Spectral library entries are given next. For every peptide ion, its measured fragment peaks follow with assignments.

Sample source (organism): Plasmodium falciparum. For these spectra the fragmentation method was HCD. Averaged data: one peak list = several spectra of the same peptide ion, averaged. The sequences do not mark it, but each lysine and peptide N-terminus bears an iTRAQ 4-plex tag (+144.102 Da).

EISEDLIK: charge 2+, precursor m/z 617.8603
(102.0555 0.04) <imm(E)>
(110.0717 0.16)
(129.1027 0.08)
(130.0868 0.04)
(136.0761 0.14)
(143.1032 0.02)
(143.1095 0.02)
(143.1184 0.06)
(145.1086 0.33) <cleaved tag>
(147.1136 0.08)
(163.1189 0.01)
(173.1291 0.01) <internal IS-CO>
(175.1196 0.06)
(183.1137 0.02) <internal IS-H2O>
(197.1294 0.02)
(199.0720 0.02) <internal SE-H2O>
(199.1813 0.01)
(201.1241 0.05) <internal IS>
(215.1400 0.03)
(217.0828 0.03) <internal SE>
(228.1358 0.02)
(228.1828 0.05)
(229.1192 0.05) <internal DL>
(230.1991 0.02)
(243.1346 0.01)
(244.0945 0.04)
(245.0777 0.02) <internal ED>
(246.1577 0.25) <a1>
(246.1937 0.03)
(259.1537 0.02)
(260.1381 0.04)
(274.1528 0.56) <b1>
(289.2122 0.03)
(291.2158 1.00) <y1>
(301.2009 0.02)
(312.1568 0.02)
(332.1102 0.09) <internal SED>
(348.2384 0.03)
(358.1621 0.02) <internal EDL>
(359.2423 0.05) <a2>
(387.2374 0.17) <b2>
(404.3005 0.33) <y2>
(405.2604 0.06)
(414.2846 0.02)
(417.1991 0.02)
(444.2599 0.03)
(445.1952 0.06) <internal ISED>
(446.2738 0.02) <a3>
(456.2593 0.06) <b3-H2O>
(474.2698 0.07) <b3>
(491.3346 0.03)
(517.3852 0.33) <y3>
(530.2842 0.02)
(540.2682 0.01)
(556.2273 0.02)
(558.2783 0.02)
(574.2384 0.02)
(575.3150 0.03) <a4>
(585.3018 0.03) <b4-H2O>
(603.3140 0.07) <b4>
(608.8586 0.09) <precursor-H2O++>
(632.4128 0.13) <y4>
(687.3215 0.01)
(700.3291 0.02) <b5-H2O>
(717.3367 0.01)
(718.3407 0.39) <b5>
(743.4431 0.02) <y5-H2O>
(761.4563 0.07) <y5>
(803.4288 0.02) <a6>
(831.4239 0.14) <b6>
(848.4888 0.22) <y6>
(944.5063 0.04) <b7>
(961.5745 0.16) <y7>
(1072.6052 0.04)
(1089.6208 0.02)
(1090.6165 0.23)
Confidence: 99%